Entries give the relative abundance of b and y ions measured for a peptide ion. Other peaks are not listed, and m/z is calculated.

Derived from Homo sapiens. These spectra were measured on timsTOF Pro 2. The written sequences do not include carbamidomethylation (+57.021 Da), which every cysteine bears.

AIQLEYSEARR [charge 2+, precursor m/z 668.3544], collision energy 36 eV
313.187	100	b3
426.271	46	b4
555.314	31	b5
618.332	42	y5
781.395	21	y6
910.438	33	y7
1005.489	44	b9
1023.522	40	y8
1161.590	27	b10

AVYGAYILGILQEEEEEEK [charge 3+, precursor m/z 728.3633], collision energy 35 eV
334.176	64	b3
405.198	43	y3
461.188	31	y7++
462.235	86	b5
534.241	30	y4
625.298	88	b6
663.283	96	y5
792.326	56	y6
851.466	57	b8
908.488	49	b9
921.368	100	y7
1049.427	76	y8
1162.511	76	y9
1445.701	12	y12

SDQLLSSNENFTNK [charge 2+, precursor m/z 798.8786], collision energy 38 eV
331.125	97	b3
362.203	72	y3
444.209	100	b4
509.272	44	y4
557.293	13	b5
623.315	7	y5
644.325	39	b6
752.357	28	y6
866.400	42	y7
953.432	31	y8
974.443	14	b9
1040.464	73	y9
1153.548	36	y10
1235.554	31	b11

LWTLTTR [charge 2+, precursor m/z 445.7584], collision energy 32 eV
300.171	31	b2
377.214	58	y3
490.298	25	y4
591.346	100	y5
777.425	18	y6

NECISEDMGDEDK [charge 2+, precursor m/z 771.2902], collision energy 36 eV
244.093	100	b2
563.231	69	y5
694.271	60	y6
938.341	79	y8
1025.373	90	y9
1138.457	37	y10
1280.441	46	b11
1298.488	63	y11

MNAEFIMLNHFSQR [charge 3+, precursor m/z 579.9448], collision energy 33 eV
246.091	63	b2
451.236	52	y7++
516.756	34	y8++
537.278	47	y4
646.832	37	y10++
674.337	58	y5
706.323	27	b6
746.872	19	y12++
788.380	100	y6
901.464	22	y7
1032.504	35	y8
1145.588	31	y9
1292.657	25	y10

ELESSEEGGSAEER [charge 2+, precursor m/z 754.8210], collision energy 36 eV
304.162	74	y2
459.209	78	b4
504.241	74	y4
648.295	62	y6
705.316	94	y7
804.326	100	b7
834.359	45	y8
963.401	30	y9
1050.433	56	y10
1137.465	59	y11
1266.508	83	y12

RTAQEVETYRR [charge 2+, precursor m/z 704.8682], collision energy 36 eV
457.252	95	b4
595.331	60	y4
814.405	64	b7
823.442	95	y6
1078.516	27	b9
1234.617	100	b10
1252.628	30	y10

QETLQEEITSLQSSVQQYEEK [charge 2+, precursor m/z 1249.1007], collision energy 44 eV
696.320	89	y5
729.341	36	b6
971.468	72	b8
1072.516	31	b9
1097.511	46	y9
1159.548	71	b10
1338.654	100	y11
1425.686	93	y12
1526.733	56	y13

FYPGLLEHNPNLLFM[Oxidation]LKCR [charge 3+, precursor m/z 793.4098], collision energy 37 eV
479.245	64	b8++
492.262	52	y7++
548.804	59	y8++
605.825	100	y9++
828.433	59	b14++
957.483	53	b8
957.508	58	y15++
958.492	65	b16++
983.516	77	y7
1071.526	71	b9
1096.601	75	y8
1210.644	52	y9

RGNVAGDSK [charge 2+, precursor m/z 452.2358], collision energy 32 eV
328.173	48	b3
427.241	50	b4
498.278	28	b5
555.300	27	b6
670.327	100	b7
757.359	30	b8

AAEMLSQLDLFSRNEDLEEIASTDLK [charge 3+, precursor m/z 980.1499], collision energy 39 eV
272.124	7	b3
375.224	31	y3
403.165	55	b4
476.271	49	y4
503.259	84	y9++
516.249	80	b5
563.304	71	y5
603.281	40	b6
634.341	31	y6
747.425	52	y7
844.423	54	b8
860.423	56	y15++
876.467	28	y8
910.928	37	b16++
959.450	16	b9
990.500	39	y17++
1005.510	29	y9
1031.991	61	b18++
1048.013	7	y18++
1104.555	22	y19++
1118.594	14	y10
1168.584	65	y20++
1212.100	29	y21++
1219.603	22	b11
1233.621	6	y11
1268.642	100	y22++
1306.635	31	b12
1398.684	24	y24++

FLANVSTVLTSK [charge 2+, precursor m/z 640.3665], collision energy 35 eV
234.145	67	y2
261.160	68	b2
335.193	39	y3
448.277	45	y4
545.308	61	b5
547.345	43	y5
648.393	55	y6
735.425	100	y7
834.493	44	y8
948.536	28	y9
1019.573	21	y10
1132.657	37	y11

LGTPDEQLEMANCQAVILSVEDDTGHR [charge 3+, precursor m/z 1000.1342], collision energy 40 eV
312.178	31	y2
470.247	75	y4
564.768	100	y10++
585.274	33	y5
670.844	88	y12++
741.341	56	b7
829.344	63	y7
907.429	56	y16++
983.468	59	b9
1015.444	12	y9
1072.989	62	y19++
1114.509	25	b10
1128.528	81	y10
1129.531	74	y20++
1185.546	27	b11
1241.612	15	y11